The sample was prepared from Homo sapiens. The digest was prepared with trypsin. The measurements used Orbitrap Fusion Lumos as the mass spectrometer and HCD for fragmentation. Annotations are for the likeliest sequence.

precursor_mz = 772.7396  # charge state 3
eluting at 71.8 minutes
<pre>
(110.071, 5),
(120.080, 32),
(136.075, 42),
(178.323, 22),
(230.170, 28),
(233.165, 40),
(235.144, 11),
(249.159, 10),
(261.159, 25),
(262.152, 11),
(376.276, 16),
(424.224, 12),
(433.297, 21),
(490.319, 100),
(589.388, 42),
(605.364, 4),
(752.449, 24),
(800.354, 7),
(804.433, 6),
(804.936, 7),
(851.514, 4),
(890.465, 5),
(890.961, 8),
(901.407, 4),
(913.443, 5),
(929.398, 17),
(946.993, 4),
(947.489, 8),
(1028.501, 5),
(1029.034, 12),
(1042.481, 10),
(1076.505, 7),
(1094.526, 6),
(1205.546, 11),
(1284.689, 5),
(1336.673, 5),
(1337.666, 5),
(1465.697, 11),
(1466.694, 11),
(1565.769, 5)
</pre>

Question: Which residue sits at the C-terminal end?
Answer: K, lysine.

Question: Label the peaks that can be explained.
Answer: 490.319: y3; 589.388: y4; 136.075: imm(Y); 233.165: a2; 120.080: imm(F); 230.170: cleaved tag; 261.159: b2; 752.449: y5; 433.297: y2; 376.276: y1; 424.224: b3; 1466.694: b12 M+1; 1465.697: b12; 890.961: y14++ M+1; 947.489: y15++ M+1; 804.936: y12++ M+1; 1076.505: b9-H2O; 804.433: y12++; 1094.526: b9; 890.465: y14++; 851.514: y6; 946.993: y15++

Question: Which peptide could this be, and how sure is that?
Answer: FLYLGDDRNIEEVYVGGK[TMT6plex] 0.99

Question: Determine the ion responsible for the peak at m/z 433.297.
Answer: At m/z 433.297: y2, corresponding to the last 2 residues (GK), charge 1+.

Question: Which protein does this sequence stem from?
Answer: Guanine deaminase (GDA, Q9Y2T3), residues 428 to 445.

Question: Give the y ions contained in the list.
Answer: y1, y2, y3, y4, y5, y6, y12, y14 and y15.

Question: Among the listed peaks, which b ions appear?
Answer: b2, b3, b9 and b12.